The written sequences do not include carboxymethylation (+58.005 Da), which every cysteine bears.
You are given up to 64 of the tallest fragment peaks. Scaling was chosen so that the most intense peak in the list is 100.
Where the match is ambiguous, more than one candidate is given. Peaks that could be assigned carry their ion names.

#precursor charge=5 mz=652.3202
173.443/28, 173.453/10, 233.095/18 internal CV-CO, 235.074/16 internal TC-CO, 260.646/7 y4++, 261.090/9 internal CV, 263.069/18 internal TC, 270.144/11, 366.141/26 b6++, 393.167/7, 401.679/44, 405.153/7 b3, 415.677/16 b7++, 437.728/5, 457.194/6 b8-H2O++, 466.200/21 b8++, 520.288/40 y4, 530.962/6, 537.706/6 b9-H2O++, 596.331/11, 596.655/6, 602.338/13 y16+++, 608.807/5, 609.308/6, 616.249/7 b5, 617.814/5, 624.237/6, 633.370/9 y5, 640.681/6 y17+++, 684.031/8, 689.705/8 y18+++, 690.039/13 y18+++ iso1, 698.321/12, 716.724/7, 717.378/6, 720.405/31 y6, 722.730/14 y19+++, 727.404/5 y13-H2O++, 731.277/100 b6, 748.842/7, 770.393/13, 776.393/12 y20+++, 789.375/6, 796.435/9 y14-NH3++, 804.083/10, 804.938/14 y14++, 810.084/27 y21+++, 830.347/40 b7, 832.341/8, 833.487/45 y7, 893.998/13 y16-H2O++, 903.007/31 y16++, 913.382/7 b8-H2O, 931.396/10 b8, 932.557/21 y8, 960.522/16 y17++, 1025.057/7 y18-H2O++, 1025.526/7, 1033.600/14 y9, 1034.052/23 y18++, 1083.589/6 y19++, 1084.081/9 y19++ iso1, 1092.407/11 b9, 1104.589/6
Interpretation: SCRPNDVTCVFDPVHTISHTVISLPTFR [99%]
Chemical formula: C142H221N39O45S2 | Monoisotopic mass: 3256.5645 Da | Intensity explained: 75% | Cleavages seen: 16 of 27 | Precursor neutral mass: 3256.565 Da | Residues the ladder does not order: S1-R3, P4-N5, P13-V14, H15-H19, P25-R28

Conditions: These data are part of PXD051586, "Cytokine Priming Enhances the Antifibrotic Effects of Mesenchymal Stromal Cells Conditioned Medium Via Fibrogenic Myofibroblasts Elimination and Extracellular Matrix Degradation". In terms of species, the sample is from Homo sapiens. Experimental condition: strain: adipose-derived mesenchymal stromal cells; material: conditioned medium; treatment: none (resting); extract: proteins retained on 3 kDa filter. The protease used was trypsin. Mass spectrometer used: Orbitrap Fusion.